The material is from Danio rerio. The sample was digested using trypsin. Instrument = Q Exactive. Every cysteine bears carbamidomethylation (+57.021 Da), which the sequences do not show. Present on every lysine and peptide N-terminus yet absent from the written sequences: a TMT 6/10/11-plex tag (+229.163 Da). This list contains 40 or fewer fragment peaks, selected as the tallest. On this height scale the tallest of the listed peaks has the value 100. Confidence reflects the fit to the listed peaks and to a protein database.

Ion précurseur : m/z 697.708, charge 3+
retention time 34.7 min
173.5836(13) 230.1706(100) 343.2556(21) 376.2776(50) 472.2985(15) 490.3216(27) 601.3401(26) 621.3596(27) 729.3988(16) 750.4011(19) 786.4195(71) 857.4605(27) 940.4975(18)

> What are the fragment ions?
y1 +K (376.2776) | y2 +N (490.3216) | y3 +M (621.3596) | y4 +E (750.4011) | b1 +L (343.2556) | b2 +E (472.2985) | b3 +E (601.3401) | b5 +AG (729.3988) | b6 +G (786.4195) | b7 +A (857.4605) | b8-H2O (940.4975) | cleaved tag (230.1706)

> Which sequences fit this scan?
1. LEEAGGATAAQIEMNK	0.99

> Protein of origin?
Myosin-7 (LOC100329748, A0AC58ISS6), residues 1154 to 1169 (other genes whose proteins hold it: 17).